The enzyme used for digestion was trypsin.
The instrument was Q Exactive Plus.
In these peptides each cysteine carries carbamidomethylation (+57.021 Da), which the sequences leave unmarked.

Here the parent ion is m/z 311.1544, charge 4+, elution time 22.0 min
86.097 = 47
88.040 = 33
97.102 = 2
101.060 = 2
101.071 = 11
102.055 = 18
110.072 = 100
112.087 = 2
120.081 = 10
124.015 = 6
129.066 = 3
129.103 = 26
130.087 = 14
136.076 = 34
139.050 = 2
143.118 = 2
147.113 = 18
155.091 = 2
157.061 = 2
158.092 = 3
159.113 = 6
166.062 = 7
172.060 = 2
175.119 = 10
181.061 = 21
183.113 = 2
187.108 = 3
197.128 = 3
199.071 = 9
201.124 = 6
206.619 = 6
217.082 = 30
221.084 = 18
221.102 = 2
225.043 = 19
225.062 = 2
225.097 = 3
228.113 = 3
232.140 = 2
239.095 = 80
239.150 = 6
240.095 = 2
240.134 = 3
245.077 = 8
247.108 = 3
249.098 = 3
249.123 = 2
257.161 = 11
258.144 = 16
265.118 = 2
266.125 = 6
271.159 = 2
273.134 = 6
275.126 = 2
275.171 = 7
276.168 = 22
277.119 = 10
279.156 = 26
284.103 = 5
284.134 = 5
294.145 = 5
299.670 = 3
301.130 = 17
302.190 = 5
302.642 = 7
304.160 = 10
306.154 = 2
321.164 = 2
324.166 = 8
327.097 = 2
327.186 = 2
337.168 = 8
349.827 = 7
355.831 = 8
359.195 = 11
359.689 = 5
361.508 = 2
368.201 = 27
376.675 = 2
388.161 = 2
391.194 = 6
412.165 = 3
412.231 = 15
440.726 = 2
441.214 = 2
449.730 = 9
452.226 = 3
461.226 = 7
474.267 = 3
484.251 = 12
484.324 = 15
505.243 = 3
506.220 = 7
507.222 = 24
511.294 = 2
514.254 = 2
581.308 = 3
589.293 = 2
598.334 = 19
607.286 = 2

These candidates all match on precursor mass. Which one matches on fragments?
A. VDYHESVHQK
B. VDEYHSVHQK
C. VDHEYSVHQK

Answer: B
Count the b and y ions that match: 8 for A, 10 for B and 8 for C.

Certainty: very high
Ions assigned:
mz,ion
88.04,Imm-D
101.07,Imm-Q
102.06,Imm-E
110.07,Imm-H
129.10,y1-H2O+
130.09,y1-NH3+
136.08,Imm-Y
147.11,y1+
187.11,a2+
206.62,y3++
257.16,y2-H2O+
258.14,y2-NH3+
275.17,y2+
299.67,y5++
324.17,HSV internal
359.20,y6-H2O++
359.69,y6-NH3++
368.20,y6++
388.16,YHS internal
412.23,y3+
440.73,y7-H2O++
441.21,y7-NH3++
449.73,y7++
452.23,SVHQ internal
461.23,HSVH internal
505.24,y8-H2O++
511.29,y4+
514.25,y8++
581.31,y5-NH3+
598.33,y5+